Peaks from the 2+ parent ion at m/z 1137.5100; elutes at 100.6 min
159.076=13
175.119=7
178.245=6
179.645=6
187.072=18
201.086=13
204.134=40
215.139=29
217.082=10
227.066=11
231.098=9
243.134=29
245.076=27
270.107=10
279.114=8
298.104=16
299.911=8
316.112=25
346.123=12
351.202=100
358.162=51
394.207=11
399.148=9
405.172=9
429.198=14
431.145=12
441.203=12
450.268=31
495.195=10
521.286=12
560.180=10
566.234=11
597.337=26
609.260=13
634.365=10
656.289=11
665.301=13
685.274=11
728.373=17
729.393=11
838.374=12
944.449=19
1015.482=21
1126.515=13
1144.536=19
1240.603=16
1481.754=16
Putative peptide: IEDAEDETNLEASEMFVFGK, near certain
Mods: none; Intensity explained: 72%; Bonds covered: 11 of 19; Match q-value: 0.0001; Order taken from the database: I1-E2, E5-L10, S13-E14, G19-K20
Annotated peaks: 159.076 is int AS | 187.072 is int DA | 201.086 is int AE | 204.134 is y_2 | 215.139 is a_2 | 217.082 is int SE | 227.066 is int ED-H2O | 231.098 is int ET | 243.134 is b_2 | 245.076 is int ED | 279.114 is int MF | 298.104 is int EDA-H2O | 316.112 is int EDA | 346.123 is int DET | 351.202 is y_3 | 358.162 is b_3 | 429.198 is b_4 | 450.268 is y_4 | 597.337 is y_5 | 728.373 is y_6 | 944.449 is y_8 | 1015.482 is y_9 | 1126.515 is y_10-H2O | 1144.536 is y_10 | 1240.603 is y_11-NH3

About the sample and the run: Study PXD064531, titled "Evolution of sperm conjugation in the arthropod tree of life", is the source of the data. Conditions of this sample: organism: Cuerna striata; material: spermatostyles (pooled from several males); extract: SDS-PAGE gel slice, in-gel tryptic digest; fraction: gel slice 2. The digest was prepared with trypsin. Run on Orbitrap Fusion Lumos.